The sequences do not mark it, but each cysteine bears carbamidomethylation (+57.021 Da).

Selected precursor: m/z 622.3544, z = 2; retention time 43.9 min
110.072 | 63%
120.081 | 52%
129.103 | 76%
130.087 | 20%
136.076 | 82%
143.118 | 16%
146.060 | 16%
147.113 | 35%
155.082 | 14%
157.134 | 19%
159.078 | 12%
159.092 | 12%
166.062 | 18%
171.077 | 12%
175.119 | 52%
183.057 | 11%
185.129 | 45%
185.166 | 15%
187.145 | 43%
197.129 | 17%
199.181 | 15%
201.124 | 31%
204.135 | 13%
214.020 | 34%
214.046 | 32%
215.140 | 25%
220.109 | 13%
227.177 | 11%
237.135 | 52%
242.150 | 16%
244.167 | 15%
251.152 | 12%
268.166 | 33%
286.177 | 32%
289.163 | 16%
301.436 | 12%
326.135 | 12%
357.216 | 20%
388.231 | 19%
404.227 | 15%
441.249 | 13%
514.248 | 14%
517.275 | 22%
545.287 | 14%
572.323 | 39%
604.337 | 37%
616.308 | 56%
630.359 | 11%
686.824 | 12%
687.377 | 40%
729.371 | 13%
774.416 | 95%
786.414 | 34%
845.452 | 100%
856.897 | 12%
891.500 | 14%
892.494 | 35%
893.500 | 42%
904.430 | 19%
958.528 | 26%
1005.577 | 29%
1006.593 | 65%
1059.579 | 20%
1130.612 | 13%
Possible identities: unidentified
Neutral mass: 1242.694 Da

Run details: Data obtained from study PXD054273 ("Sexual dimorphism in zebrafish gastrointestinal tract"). The specimen is from Danio rerio. Label-free proteomics of the zebrafish gastrointestinal tract to identify proteins underlying sexual dimorphism in digestion, absorption and drug metabolism. Conditions of this sample: material: gastrointestinal tract. Digestion of the proteins employed trypsin. Spectra were recorded on Q Exactive HF using HCD fragmentation.